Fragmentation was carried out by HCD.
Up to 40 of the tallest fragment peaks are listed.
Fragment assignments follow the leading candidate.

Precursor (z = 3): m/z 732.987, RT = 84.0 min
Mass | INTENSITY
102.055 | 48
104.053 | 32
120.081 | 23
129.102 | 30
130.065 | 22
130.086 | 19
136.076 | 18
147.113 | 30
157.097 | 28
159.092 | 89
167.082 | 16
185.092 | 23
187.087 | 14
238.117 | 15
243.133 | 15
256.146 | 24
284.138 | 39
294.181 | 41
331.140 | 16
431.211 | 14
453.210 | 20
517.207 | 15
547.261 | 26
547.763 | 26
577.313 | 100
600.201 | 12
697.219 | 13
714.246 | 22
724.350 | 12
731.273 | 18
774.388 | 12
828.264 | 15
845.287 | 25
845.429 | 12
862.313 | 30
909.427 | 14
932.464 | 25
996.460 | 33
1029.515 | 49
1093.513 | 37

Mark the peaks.
147.113 = y1 +K, 294.181 = y2 +F, 577.313 = y4 +PW, 724.350 = y5 +M[Oxidation], 909.427 = y7 +AN, 996.460 = y8 +S, 1093.513 = y9 +P, 547.261 = y9^2, 331.140 = b3 +SGW, 731.273 = b7, 862.313 = b8 +M, 129.102 = y1-H2O, 130.086 = y1-NH3, 774.388 = y6-CH4SO, 845.429 = y7-CH4SO, 932.464 = y8-CH4SO, 1029.515 = y9-CH4SO, 600.201 = b6-NH3, 714.246 = b7-NH3, 845.287 = b8-NH3, 157.097 = internal PS-CO, 167.082 = internal PS-H2O, 185.092 = internal PS, 243.133 = internal LE, 256.146 = internal PW-CO, 284.138 = internal PW, 431.211 = internal PWF, 517.207 = internal PSANM[Oxidation], 102.055 = imm(E), 104.053 = imm(M), 120.081 = imm(F), 159.092 = imm(W), 547.763 = y9^2 13C

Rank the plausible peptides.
{"SGWNGDNMLEPSANM[Oxidation]PWFK": "99%"}

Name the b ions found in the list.
b3, b7 and b8.

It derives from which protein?
Elongation factor 1-alpha 1 (EEF1A1, P68104), residues 194 to 212; the same sequence is also encoded elsewhere (other genes: 1).

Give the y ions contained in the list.
y1, y2, y4, y5, y7, y8 and y9.

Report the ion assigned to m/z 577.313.
m/z 577.313 represents y4, namely the last 4 residues (PWFK), charge 1+.